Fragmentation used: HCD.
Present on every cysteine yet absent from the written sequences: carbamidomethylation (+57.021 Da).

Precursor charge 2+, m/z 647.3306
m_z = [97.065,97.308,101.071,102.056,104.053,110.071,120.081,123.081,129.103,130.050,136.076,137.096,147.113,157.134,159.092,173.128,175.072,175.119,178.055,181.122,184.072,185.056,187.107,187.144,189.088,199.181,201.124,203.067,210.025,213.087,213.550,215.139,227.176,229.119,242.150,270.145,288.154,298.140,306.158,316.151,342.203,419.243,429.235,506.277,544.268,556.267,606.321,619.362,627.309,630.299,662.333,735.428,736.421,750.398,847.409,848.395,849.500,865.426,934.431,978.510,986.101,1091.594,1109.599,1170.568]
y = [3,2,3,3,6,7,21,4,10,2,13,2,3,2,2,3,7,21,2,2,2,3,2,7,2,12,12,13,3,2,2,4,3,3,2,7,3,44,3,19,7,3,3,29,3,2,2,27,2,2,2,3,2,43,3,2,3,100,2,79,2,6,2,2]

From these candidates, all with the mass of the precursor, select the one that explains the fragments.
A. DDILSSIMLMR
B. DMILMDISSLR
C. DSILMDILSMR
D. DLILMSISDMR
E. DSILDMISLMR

E.

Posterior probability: 99%
What each peak is: 104.053 -> imm(M), 173.128 -> SI-CO internal, 175.072 -> a2, 175.119 -> y1, 185.056 -> b2-H2O, 199.181 -> IL-CO internal, 201.124 -> SI internal, 203.067 -> b2, 227.176 -> IL internal, 229.119 -> LD internal, 288.154 -> a3, 298.140 -> b3-H2O, 306.158 -> y2, 316.151 -> b3, 342.203 -> ILD internal, 419.243 -> y3, 429.235 -> b4, 506.277 -> y4, 544.268 -> b5, 619.362 -> y5, 750.398 -> y6, 847.409 -> y7-H2O, 848.395 -> y7-NH3, 865.426 -> y7, 978.510 -> y8, 1091.594 -> y9